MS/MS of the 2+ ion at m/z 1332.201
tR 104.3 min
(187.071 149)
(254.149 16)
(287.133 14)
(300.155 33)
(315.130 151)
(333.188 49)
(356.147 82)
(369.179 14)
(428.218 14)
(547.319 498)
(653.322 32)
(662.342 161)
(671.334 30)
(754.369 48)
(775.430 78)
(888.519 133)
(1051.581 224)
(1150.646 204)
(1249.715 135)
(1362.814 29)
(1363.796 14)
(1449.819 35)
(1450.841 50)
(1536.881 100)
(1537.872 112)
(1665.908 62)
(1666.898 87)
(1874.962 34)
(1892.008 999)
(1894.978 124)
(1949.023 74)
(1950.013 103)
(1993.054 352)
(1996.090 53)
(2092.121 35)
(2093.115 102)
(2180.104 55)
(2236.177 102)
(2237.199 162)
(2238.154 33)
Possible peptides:
* GAGEIGSVTPEESSLVVYLIDTITGR | fairly confident, 90%
Modified residues: none; Formula: C116H191N29O42; Intensity explained: 87%; Bonds covered: 17 of 25; Measured neutral mass: 2662.387 Da
Marked peaks: 187.071 GE internal, 287.133 a4, 300.155 GEI internal, 315.130 b4, 333.188 y3, 356.147 PEE internal, 428.218 b5, 547.319 y5, 653.322 b8-18, 662.342 y6, 671.334 b8, 754.369 b9-18, 775.430 y7, 888.519 y8, 1051.581 y9, 1150.646 y10, 1249.715 y11, 1362.814 y12, 1449.819 y13, 1536.881 y14, 1537.872 y14+i, 1665.908 y15, 1666.898 y15+i, 1874.962 y17-17, 1892.008 y17, 1993.054 y18, 2092.121 y19, 2236.177 y21, 2237.199 y21+i

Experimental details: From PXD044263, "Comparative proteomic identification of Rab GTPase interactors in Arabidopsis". The sample was sourced from Arabidopsis thaliana. Recorded for this sample: strain: Col-0; material: roots; treatment: naphthyl acetic acid; dose: 5 µM; time: 3 days after treatment (17 days growth); medium: 0.3x Murashige and Skoog, 1% sucrose, liquid; extract: anti-GFP co-immunoprecipitation of crosslinked microsomes. The sample was digested using trypsin. Source instrument: Q Exactive.